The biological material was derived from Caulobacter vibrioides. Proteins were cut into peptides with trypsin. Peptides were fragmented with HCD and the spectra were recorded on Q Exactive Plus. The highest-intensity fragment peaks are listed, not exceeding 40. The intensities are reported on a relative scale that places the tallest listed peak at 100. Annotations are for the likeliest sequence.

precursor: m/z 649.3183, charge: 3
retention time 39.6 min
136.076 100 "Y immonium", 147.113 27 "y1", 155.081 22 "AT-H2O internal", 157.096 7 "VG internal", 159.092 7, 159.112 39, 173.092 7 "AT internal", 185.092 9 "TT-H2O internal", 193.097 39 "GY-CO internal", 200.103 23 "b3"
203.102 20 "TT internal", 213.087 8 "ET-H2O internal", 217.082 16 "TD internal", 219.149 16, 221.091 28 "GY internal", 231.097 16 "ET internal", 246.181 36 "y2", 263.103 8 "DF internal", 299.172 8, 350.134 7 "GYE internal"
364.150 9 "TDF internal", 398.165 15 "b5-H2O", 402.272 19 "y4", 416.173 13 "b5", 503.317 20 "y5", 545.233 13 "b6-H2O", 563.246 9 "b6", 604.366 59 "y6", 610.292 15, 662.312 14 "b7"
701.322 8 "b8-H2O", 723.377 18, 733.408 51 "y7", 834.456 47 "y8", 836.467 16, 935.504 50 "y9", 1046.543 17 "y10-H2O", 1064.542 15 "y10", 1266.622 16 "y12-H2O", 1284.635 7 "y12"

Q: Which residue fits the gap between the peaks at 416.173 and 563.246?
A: The difference is 147.073, which corresponds to phenylalanine (F), residue mass 147.068.

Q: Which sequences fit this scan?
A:
- AGATDFVGYETTETTGVVK 0.99

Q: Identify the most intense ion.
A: m/z 136.076 is due to Y immonium, that is, the immonium ion of tyrosine.

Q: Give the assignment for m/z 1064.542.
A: Peak at m/z 1064.542, assigned y10: the last 10 residues (ETTETTGVVK), charge 1+.